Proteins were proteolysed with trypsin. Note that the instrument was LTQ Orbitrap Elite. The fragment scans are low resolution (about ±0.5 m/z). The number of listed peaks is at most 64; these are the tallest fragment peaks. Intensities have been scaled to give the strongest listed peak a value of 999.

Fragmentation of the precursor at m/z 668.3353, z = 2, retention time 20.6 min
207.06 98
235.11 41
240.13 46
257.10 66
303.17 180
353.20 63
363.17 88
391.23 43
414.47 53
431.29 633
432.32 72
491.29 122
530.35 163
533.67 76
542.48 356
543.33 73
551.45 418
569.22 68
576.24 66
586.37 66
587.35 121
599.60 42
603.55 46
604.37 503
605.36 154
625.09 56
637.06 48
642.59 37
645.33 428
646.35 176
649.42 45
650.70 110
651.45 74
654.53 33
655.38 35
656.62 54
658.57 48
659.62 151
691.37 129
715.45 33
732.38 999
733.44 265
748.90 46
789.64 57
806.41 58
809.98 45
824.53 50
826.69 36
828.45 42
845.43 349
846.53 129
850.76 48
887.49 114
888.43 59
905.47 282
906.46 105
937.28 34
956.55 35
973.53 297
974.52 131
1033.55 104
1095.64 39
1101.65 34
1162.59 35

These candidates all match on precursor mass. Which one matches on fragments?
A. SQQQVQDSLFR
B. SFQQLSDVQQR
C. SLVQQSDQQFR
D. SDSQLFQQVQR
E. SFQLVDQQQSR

B, peptide SFQQLSDVQQR.

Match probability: 99%
Fragment ions: 303.17 y2, 431.29 y3, 530.35 y4, 645.33 y5, 732.38 y6, 845.43 y7, 973.53 y8, 1101.65 y9, 551.45 y9++, 235.11 b2, 363.17 b3, 491.29 b4, 604.37 b5, 691.37 b6, 806.41 b7, 905.47 b8, 1033.55 b9, 715.45 y6-NH3, 828.45 y7-NH3, 956.55 y8-NH3, 542.48 y9-H2O++, 586.37 b5-H2O, 587.35 b5-NH3, 887.49 b8-H2O, 207.06 a2, 659.62 precursor-H2O++, 432.32 y3 13C, 605.36 b5 13C, 646.35 y5 13C, 733.44 y6 13C, 846.53 y7 13C, 906.46 b8 13C, 974.52 y8 13C